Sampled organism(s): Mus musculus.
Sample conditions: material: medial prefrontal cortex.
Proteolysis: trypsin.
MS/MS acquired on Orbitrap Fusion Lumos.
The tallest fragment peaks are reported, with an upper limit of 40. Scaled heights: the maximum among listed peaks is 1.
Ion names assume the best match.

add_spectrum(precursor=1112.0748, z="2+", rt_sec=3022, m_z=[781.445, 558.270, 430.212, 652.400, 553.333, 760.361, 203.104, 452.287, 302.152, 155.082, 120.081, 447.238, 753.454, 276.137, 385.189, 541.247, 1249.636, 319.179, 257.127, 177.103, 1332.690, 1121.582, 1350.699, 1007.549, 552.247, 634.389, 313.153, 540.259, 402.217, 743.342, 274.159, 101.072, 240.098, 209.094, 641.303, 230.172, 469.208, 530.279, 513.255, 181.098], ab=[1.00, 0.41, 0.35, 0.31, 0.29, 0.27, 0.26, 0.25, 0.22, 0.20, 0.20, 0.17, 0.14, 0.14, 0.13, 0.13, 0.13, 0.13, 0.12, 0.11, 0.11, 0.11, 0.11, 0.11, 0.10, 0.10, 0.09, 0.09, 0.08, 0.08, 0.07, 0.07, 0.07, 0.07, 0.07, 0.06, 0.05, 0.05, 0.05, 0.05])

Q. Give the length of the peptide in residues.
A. Residues: 17.

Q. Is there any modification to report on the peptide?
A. Yes: a TMTpro tag on the N-terminus.

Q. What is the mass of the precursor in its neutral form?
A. 2222.135 Da, i.e. (m/z − 1.00728) × 2.

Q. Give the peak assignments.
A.
y2: 203.104
y7: 760.361
b1: 452.287
b2: 553.333
b3: 652.400
b4: 781.445
b6: 1007.549
b7: 1121.582
b8: 1249.636
b9: 1350.699
y3-H2O: 313.153
y7-NH3: 743.342
b3-H2O: 634.389
b9-H2O: 1332.690
a4: 753.454
internal PG: 155.082
internal QQ: 257.127
internal FQ: 276.137
internal PGF: 302.152
internal PGFQ: 430.212
internal PENQ: 469.208
internal PGFQQ: 558.270
imm. Q: 101.072
imm. F: 120.081

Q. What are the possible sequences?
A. (tmtpro)-FTVEPENQTIPGFQQPS [99%]

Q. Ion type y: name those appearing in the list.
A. y2 and y7.